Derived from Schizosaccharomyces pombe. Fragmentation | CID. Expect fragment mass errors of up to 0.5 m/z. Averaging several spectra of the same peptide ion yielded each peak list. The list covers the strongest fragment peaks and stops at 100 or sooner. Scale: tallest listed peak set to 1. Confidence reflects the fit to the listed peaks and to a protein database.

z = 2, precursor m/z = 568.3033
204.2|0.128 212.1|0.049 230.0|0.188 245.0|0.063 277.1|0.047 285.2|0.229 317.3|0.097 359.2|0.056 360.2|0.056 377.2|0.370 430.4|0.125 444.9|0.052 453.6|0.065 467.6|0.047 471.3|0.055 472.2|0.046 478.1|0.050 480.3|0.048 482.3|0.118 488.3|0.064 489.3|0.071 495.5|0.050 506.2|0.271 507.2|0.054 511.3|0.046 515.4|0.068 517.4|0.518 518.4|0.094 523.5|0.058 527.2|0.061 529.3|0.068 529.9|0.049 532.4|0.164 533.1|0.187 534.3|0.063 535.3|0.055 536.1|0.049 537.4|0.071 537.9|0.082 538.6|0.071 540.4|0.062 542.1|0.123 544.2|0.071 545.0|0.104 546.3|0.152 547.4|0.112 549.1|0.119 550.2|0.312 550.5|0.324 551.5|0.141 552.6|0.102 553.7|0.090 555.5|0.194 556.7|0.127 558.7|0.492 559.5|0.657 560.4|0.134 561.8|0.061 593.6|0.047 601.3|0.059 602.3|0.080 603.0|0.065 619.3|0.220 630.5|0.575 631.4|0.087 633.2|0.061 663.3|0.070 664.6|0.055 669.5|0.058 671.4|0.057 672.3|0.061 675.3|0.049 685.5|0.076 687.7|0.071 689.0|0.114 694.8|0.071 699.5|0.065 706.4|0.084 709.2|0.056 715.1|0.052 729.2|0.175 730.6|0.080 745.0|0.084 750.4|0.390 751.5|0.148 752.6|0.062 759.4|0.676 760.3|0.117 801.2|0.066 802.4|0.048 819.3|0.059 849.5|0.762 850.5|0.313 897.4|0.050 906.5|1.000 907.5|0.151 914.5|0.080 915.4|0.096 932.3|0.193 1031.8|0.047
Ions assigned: y(2) +GK at 204.2; y(3) +L at 317.3; y(4) +L at 430.4; y(5) +S at 517.4; y(6) +I at 630.5; y(7) +E at 759.4; y(8) +F at 906.5; b(2) +ND at 230.0; b(3) +F at 377.2; b(4) +E at 506.2; b(5) +I at 619.3; b(6) +S at 706.4; b(7) +L at 819.3; b(8) +L at 932.3; b(2)-H2O at 212.1; b(3)-H2O at 359.2; b(4)-H2O at 488.3; b(4)-NH3 at 489.3; b(5)-H2O at 601.3; b(5)-NH3 at 602.3; b(8)-H2O at 914.5; b(8)-NH3 at 915.4; parent-H2O^2+ at 559.5; b(4) 13C at 507.2; y(5) 13C at 518.4; y(6) 13C at 631.4; y(7) 13C at 760.3; y(8) 13C at 907.5
Sequence: NDFEISLLGK
How sure: 99%
Runners-up: none found
Source protein: ER membrane protein complex subunit 1 (emc1, O13981) | Location: 31-40 | Taxon: Schizosaccharomyces pombe | Order taken from the database: N1-D2, G9-K10